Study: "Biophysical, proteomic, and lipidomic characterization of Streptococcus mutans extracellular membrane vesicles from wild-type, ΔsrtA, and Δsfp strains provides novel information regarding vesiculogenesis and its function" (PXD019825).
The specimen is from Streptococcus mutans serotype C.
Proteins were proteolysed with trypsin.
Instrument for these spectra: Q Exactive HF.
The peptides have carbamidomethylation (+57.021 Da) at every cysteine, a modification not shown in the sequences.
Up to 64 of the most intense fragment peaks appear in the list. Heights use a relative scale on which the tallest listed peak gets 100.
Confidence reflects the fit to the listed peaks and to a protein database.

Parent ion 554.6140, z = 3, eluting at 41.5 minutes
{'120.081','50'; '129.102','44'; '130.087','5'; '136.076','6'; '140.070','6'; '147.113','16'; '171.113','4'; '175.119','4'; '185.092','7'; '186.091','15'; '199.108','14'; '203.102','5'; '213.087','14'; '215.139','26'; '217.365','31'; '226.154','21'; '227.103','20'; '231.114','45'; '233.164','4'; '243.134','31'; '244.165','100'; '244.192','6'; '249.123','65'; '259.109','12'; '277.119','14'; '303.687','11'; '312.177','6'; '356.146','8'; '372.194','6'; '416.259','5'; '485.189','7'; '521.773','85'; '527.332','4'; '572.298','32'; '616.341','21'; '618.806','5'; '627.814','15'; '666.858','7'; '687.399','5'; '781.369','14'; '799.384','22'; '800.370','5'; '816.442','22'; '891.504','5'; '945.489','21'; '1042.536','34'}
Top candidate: EFLETPEEEKSVPK
Probability correct: 99%
Also possible: none found
Mods: none
Chemical formula: C74H116N16O27
Intensity explained: 73%
Backbone bonds with an ion: 8 of 13
Organism: Streptococcus mutans
Fragment assignments:
120.081  imm(F)
129.102  y1-H2O
130.087  y1-NH3
147.113  y1
171.113  int TP-CO
199.108  int TP
215.139  int LE-CO
226.154  y2-H2O
227.103  int PE
243.134  int LE
244.165  y2
249.123  a2
259.109  b2-H2O
277.119  b2
356.146  int PEE
372.194  b3-H2O
485.189  int PEEE
521.773  y9^2
572.298  y10^2
627.814  y11-H2O^2
687.399  y6
816.442  y7
945.489  y8
1042.536  y9